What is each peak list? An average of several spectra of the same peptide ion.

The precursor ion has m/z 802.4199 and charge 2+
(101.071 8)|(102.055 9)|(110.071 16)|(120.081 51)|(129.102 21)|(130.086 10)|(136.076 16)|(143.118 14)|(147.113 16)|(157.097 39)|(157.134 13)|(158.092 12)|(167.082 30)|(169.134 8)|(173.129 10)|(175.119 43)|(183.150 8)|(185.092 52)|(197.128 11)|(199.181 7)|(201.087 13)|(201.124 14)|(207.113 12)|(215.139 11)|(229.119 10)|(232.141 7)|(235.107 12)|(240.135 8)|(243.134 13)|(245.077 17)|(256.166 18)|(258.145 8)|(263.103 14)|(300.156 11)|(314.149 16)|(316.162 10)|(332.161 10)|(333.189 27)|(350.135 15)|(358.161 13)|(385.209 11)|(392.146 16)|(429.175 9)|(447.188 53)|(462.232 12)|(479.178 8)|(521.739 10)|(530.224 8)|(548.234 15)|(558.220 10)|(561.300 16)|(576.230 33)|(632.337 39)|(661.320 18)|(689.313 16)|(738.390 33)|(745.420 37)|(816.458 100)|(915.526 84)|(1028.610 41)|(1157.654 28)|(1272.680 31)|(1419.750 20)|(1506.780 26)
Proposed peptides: {"PSFDELVALAVETGR": 0.99}
Matched intensity: 81%
Source protein: PTS system mannose-specific EIIAB component (manX, P69797)
Position in protein: 109-123
Species: Escherichia coli
Ion assignments:
(101.071 8) = none|(102.055 9) = imm E|(110.071 16) = none|(120.081 51) = imm F|(129.102 21) = none|(130.086 10) = none|(136.076 16) = none|(143.118 14) = none|(147.113 16) = none|(157.097 39) = a2|(157.134 13) = none|(158.092 12) = y1-NH3|(167.082 30) = b2-H2O|(169.134 8) = none|(173.129 10) = none|(175.119 43) = y1|(183.150 8) = none|(185.092 52) = b2|(197.128 11) = none|(199.181 7) = none|(201.087 13) = none|(201.124 14) = internal VE-CO|(207.113 12) = internal SF-CO|(215.139 11) = internal EL-CO|(229.119 10) = internal VE|(232.141 7) = y2|(235.107 12) = internal SF|(240.135 8) = none|(243.134 13) = internal EL|(245.077 17) = internal DE|(256.166 18) = internal ALA|(258.145 8) = none|(263.103 14) = internal FD|(300.156 11) = internal AVE|(314.149 16) = b3-H2O|(316.162 10) = y3-NH3|(332.161 10) = b3|(333.189 27) = y3|(350.135 15) = internal SFD|(358.161 13) = internal DEL|(385.209 11) = none|(392.146 16) = internal FDE|(429.175 9) = b4-H2O|(447.188 53) = b4|(462.232 12) = y4|(479.178 8) = internal SFDE|(521.739 10) = none|(530.224 8) = none|(548.234 15) = a5|(558.220 10) = b5-H2O|(561.300 16) = y5|(576.230 33) = b5|(632.337 39) = y6|(661.320 18) = a6|(689.313 16) = b6|(738.390 33) = none|(745.420 37) = y7|(816.458 100) = y8|(915.526 84) = y9|(1028.610 41) = y10|(1157.654 28) = y11|(1272.680 31) = y12|(1419.750 20) = y13|(1506.780 26) = y14

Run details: Sampled organism(s): Escherichia coli. Frag. method: HCD.